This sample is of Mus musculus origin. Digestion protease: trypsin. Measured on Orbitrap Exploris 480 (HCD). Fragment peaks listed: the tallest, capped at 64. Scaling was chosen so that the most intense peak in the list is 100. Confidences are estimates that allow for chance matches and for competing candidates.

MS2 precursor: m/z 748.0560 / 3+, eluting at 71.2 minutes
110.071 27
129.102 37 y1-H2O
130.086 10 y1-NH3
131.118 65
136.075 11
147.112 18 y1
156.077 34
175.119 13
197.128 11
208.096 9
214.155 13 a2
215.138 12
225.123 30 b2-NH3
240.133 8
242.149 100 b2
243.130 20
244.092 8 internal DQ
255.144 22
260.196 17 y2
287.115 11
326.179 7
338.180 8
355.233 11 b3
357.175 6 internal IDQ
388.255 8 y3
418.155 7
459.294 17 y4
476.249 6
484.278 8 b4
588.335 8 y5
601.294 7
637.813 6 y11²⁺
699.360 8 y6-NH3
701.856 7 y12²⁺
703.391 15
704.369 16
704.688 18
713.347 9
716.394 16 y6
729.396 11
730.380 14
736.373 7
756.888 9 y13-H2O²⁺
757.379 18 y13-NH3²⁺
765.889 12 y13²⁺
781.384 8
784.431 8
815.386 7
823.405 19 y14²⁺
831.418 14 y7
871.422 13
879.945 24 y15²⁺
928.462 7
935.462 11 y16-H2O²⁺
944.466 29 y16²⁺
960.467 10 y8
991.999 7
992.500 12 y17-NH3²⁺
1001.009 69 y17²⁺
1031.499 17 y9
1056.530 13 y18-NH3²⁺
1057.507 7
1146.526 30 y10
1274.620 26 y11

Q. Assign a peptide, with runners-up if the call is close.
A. LQLEIDQKKDAEDQEAQLK, probability 0.99

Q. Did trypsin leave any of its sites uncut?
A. The enzyme failed to cut after K8 and K9, giving a count of 2.

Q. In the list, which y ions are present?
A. y1, y2, y3, y4, y5, y6, y7, y8, y9, y10, y11, y12, y13, y14, y15, y16 and y17.

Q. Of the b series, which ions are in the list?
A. b2, b3 and b4.